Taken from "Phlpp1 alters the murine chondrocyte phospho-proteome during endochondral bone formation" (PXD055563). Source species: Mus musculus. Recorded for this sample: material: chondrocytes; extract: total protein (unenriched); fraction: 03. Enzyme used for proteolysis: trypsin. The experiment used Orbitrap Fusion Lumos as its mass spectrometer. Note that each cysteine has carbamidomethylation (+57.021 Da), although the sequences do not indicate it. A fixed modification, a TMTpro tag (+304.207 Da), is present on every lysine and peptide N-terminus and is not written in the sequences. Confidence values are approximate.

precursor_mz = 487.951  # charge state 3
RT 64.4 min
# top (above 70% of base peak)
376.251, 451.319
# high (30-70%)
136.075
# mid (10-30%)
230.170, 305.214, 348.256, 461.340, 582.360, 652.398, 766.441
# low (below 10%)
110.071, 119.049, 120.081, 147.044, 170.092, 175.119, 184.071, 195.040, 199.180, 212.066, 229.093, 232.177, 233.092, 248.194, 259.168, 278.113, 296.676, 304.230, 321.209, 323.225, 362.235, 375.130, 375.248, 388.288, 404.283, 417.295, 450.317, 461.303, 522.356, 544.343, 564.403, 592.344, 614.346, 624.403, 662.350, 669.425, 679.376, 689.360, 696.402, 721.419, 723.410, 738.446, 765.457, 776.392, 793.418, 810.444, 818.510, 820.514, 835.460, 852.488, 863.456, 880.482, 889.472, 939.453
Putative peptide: AIYNNMK
Conf.: 0.95
Modified residues: only the fixed ones
Explained intensity: 78%
Cleavages seen: 5 of 6
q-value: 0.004
Neutral mass: 1460.831 Da
Order taken from the database: I2-Y3
Fragment assignments: 376.251 b1; 451.319 y1; 136.075 immonium Y; 652.398 b3; 305.214 intact tag; 766.441 b4; 348.256 a1; 582.360 y2; 461.340 a2; 863.456 b5-NH3; 679.376 y3-NH3; 624.403 a3; 880.482 b5; 278.113 internal YN; 793.418 y4-NH3; 696.402 y3; 738.446 a4; 229.093 internal NN; 852.488 a5; 810.444 y4